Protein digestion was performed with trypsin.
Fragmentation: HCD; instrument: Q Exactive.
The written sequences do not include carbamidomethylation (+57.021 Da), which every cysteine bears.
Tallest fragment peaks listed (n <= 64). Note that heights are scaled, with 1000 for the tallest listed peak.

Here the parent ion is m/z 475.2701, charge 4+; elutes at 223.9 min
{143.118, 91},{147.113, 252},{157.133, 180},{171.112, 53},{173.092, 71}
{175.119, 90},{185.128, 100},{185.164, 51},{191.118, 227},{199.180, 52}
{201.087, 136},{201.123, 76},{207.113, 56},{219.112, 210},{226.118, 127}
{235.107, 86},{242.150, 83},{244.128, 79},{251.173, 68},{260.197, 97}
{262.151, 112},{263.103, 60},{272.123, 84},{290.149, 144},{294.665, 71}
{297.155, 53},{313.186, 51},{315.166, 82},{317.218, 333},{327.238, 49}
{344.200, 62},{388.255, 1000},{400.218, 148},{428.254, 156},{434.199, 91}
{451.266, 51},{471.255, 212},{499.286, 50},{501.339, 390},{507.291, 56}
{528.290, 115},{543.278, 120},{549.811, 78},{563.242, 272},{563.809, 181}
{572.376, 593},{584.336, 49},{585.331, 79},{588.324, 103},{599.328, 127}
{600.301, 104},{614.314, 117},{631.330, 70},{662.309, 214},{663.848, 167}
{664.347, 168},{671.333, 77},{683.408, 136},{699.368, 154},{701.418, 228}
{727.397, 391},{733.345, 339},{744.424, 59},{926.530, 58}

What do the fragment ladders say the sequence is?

The precursor sits at m/z 475.2701 with charge 4+, so the neutral mass is 1897.051 Da.

y ladder from the C-terminus, baseline water + proton = 19.018:
y1 147.113: +128.095 = K
y2 260.197: +113.084 = L/I
y3 317.218: +57.021 = G
y4 388.255: +71.037 = A
y5 501.339: +113.084 = L/I
y6 572.376: +71.037 = A
y7 701.418: +129.042 = E
The whole peptide (MH+) lies 1196.64 above the last y ion, matching a gap, left open

b-ion series, N-terminus onward, starting at 1.007 (a proton):
b2 244.128: +243.121 = maybe D + K, or G + W, or R + S; order not shown
b3 315.166: +71.038 = A
b4 428.254: +113.088 = L/I
b5 543.278: +115.024 = D
b6 614.314: +71.036 = A
b7 727.397: +113.083 = L/I
b9 926.530: +199.133 = maybe A + K; order not shown

Given the precursor mass, the b ion at 926.530 and the y ion at 701.418 break bonds that are 271.12 apart: maybe D + R; order not shown

What the steps support is <gap 243.121>ALDAL<gap 199.133><gap 271.12>EALAGLK; they leave the rest open. L stands for leucine or isoleucine, which have the same mass.

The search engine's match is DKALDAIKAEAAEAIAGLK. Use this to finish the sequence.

DK accounts for the 243.121 gap (calc. 243.122).
KA accounts for the 199.133 gap (calc. 199.132).
EAA accounts for the 271.12 gap (calc. 271.117).
Whole peptide: calculated 1897.052 Da, measured 1897.051.

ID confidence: 0.99
Peak identities: 143.118 is GL-CO internal, 147.113 is y1, 157.133 is AL-CO internal, 171.112 is GL internal, 173.092 is AE-CO internal, 185.128 is AL internal, 201.087 is AE internal, 226.118 is b2-H2O, 242.150 is IAG internal, 244.128 is b2, 251.173 is y5(2+), 260.197 is y2, 272.123 is AEA internal, 297.155 is b3-H2O, 313.186 is AIAG internal, 315.166 is b3, 317.218 is y3, 388.255 is y4, 400.218 is KAEA internal, 428.254 is b4, 501.339 is y5, 528.290 is b10(2+), 543.278 is b5, 563.809 is b11(2+), 572.376 is y6, 599.328 is b12(2+), 614.314 is b6, 663.848 is b13(2+), 664.347 is b13(2+) 13C, 683.408 is y7-H2O, 699.368 is b14(2+), 701.418 is y7, 727.397 is b7, 926.530 is b9